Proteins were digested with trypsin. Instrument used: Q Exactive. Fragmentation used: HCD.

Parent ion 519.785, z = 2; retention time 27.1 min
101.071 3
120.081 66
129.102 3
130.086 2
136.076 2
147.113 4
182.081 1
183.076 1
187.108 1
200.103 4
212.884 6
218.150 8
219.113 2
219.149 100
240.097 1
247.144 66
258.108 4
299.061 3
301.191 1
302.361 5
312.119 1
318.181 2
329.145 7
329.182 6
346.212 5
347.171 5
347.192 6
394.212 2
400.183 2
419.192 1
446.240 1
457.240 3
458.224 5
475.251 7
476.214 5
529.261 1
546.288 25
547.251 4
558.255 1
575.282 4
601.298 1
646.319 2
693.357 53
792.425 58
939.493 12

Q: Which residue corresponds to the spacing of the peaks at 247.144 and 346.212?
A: A residue mass of 99.068, that of valine (V), matches the observed gap of 99.068.

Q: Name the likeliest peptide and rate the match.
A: VFVFAQEAK
Match probability: 99%

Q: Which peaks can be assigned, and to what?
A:
219.15,a2
120.08,immonium F
247.14,b2
792.43,y7
693.36,y6
546.29,y5
939.49,y8
218.15,y2
475.25,y4
329.15,int. AQE
329.18,y3-H2O
347.19,y3
476.21,int. FAQE
346.21,b3
347.17,int. FAQ
458.22,y4-NH3
258.11,int. QE
147.11,y1
200.10,int. AQ
129.10,y1-H2O
101.07,immonium Q
457.24,y4-H2O
318.18,int. VFA
400.18,int. AQEA
219.11,int. FA
394.21,int. FVF
130.09,y1-NH3
446.24,int. VFAQ
240.10,int. QE-H2O
529.26,y5-NH3

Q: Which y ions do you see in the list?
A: y1, y2, y3, y4, y5, y6, y7 and y8.

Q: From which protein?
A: Protein translocase subunit SecE (secE, A0A129GB79), residues 65 to 73.

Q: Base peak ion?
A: The ion at m/z 219.149 is a2, corresponding to the first 2 residues (VF), charge 1+, minus CO.